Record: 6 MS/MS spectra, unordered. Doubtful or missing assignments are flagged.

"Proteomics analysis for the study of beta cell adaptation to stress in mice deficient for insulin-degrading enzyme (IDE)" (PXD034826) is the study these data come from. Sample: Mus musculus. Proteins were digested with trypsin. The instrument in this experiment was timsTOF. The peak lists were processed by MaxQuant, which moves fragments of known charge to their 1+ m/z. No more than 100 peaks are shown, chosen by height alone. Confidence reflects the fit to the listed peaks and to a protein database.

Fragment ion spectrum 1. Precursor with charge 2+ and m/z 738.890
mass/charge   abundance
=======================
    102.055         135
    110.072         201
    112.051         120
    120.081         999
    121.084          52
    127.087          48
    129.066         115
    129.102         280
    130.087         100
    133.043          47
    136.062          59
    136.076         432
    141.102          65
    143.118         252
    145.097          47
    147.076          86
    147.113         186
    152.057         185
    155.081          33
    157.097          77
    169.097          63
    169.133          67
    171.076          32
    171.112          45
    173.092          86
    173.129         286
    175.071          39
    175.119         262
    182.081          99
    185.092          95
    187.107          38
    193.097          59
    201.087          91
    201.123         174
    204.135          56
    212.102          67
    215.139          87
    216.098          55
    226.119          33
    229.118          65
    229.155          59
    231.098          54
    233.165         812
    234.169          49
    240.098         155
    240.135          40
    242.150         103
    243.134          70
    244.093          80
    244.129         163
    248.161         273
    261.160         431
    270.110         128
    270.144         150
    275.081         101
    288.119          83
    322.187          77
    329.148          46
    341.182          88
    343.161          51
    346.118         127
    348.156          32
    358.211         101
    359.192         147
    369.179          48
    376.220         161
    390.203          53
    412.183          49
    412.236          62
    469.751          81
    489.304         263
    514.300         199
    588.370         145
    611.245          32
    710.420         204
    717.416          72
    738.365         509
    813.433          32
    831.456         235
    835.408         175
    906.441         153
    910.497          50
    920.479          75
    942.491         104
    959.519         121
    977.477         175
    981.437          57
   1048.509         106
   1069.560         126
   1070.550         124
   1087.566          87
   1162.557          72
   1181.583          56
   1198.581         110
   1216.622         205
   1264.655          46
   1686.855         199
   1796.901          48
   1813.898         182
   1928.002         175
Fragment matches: immonium F (120.08), a2 (233.17), b2 (261.16), y1-H2O (129.10), y2 (248.16), y7 (831.46), y10 (1216.62), y1 (147.11), y3-H2O (359.19), immonium E (102.06), y9-H2O (1069.56), y9-NH3 (1070.55), y8 (959.52), y8-NH3 (942.49), y1-NH3 (130.09), y9 (1087.57), y6 (717.42), b3 (390.20), immonium F iso1 (121.08), a2 iso1 (234.17)
Match: FLEQQNQVLETK
Probability correct: 98%
Runners-up: -
Monoisotopic mass: 1475.7620 Da | Neutral mass: 1475.765 Da

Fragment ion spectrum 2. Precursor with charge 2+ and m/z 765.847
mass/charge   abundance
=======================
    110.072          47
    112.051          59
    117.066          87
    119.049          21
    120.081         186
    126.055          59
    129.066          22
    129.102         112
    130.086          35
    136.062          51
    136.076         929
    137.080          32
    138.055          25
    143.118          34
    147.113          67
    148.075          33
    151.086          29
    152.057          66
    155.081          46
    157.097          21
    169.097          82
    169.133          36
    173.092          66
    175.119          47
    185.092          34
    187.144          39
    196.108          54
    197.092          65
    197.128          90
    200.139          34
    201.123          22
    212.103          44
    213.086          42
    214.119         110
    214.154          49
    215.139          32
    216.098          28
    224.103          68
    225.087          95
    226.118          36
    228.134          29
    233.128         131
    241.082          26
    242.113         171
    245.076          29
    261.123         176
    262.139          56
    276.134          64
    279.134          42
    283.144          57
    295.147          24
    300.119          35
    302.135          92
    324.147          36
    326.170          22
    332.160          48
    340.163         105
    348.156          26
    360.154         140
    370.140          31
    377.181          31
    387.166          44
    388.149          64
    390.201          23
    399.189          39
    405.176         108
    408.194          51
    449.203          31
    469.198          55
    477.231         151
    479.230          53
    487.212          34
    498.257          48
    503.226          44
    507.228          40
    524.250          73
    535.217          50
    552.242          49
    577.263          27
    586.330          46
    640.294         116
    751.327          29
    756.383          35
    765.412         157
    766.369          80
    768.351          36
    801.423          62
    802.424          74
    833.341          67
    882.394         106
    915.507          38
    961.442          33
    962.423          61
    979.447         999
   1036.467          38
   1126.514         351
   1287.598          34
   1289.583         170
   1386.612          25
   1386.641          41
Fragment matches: none
Match: none found
Neutral mass: 1529.679 Da

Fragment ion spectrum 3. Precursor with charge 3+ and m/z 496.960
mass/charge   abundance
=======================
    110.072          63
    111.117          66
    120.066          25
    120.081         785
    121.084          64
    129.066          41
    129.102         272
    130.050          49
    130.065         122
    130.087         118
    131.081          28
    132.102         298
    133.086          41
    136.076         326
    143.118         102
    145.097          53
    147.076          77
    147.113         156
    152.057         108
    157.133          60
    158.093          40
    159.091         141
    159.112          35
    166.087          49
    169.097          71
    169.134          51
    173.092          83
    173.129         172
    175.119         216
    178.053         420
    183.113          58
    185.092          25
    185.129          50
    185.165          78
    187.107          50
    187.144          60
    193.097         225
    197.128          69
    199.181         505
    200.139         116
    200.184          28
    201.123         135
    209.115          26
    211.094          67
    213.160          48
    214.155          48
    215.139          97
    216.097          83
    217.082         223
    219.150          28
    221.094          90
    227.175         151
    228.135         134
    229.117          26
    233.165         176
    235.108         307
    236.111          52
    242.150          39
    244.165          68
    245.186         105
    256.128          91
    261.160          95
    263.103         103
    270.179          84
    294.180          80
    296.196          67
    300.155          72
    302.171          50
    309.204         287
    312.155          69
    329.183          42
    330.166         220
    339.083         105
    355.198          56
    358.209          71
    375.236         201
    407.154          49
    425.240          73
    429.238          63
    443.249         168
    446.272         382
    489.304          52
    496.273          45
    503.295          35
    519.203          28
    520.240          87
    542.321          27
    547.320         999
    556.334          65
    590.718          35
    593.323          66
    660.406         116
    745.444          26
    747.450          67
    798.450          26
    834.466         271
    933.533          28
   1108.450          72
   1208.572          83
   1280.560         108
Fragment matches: y1 (132.10), b2 (217.08), b3 (330.17), b4 (443.25), y2-H2O (227.18), y2 (245.19), b4-H2O (425.24), b3-H2O (312.16), b5 (556.33), a3 (302.17), y8 (933.53)
Match: ESLLLSERKTSLI
Probability correct: 70%
Runners-up: -
Neutral mass: 1487.858 Da

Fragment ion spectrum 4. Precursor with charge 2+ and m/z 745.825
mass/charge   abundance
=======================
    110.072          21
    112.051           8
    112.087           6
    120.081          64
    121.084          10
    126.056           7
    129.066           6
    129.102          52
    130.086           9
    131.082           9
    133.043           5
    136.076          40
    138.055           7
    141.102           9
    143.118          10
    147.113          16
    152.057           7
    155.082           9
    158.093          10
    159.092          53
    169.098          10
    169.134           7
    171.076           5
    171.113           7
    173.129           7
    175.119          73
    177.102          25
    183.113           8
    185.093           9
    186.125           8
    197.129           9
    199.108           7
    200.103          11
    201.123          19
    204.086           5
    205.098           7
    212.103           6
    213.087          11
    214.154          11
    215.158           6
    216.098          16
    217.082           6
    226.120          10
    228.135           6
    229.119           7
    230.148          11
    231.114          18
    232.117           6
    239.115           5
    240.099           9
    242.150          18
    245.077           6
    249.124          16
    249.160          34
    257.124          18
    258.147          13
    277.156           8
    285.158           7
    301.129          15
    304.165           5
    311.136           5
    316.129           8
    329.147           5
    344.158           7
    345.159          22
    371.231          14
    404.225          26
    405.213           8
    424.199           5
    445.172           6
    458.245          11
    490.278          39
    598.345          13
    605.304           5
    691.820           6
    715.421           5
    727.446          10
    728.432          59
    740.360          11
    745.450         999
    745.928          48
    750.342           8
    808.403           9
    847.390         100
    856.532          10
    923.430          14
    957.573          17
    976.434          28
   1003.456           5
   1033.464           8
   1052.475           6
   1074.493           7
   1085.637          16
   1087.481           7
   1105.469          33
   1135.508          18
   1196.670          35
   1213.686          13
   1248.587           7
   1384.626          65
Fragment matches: none
Match: no reliable match
Neutral mass: 1489.635 Da

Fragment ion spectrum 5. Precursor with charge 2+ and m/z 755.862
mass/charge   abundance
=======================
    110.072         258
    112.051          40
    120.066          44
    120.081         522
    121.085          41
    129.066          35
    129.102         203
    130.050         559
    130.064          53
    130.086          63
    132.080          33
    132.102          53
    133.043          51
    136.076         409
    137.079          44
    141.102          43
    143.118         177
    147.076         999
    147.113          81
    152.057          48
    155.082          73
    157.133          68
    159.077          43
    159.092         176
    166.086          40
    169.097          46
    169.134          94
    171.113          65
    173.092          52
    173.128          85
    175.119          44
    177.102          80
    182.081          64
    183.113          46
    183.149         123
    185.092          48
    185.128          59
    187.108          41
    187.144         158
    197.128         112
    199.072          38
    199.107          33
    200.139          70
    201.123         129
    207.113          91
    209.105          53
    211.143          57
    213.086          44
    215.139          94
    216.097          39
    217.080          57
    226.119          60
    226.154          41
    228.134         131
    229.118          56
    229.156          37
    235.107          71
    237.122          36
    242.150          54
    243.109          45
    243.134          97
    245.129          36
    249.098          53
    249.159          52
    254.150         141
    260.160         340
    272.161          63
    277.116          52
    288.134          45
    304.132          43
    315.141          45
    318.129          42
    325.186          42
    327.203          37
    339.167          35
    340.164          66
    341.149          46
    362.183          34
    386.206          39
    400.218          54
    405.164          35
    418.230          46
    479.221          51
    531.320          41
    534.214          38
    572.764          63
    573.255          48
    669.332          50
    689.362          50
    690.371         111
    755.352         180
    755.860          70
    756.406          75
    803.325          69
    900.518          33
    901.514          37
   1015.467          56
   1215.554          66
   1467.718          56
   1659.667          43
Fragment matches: none
Match: no reliable match
Neutral mass: 1509.709 Da

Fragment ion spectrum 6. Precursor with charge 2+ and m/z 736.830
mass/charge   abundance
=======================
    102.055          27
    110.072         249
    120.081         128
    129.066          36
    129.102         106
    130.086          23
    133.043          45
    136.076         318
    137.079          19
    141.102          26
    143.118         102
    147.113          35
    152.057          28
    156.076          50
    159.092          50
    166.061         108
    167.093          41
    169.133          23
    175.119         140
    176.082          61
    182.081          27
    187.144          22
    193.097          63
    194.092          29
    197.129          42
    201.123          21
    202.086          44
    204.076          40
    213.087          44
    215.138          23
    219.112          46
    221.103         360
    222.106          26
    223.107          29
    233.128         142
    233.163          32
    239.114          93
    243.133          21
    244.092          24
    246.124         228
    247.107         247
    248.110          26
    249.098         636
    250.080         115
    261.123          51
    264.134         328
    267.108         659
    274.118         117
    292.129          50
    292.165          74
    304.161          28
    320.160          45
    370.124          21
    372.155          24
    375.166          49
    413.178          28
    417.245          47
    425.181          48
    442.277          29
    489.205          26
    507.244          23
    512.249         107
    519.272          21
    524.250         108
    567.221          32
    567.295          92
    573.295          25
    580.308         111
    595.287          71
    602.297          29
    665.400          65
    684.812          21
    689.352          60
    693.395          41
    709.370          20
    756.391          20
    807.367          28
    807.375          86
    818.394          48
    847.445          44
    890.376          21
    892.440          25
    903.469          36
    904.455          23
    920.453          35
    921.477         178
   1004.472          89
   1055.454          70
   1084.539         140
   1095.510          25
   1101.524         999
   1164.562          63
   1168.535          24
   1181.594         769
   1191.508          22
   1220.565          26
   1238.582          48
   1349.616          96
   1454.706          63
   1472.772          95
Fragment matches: none
Match: unassigned
Neutral mass: 1471.645 Da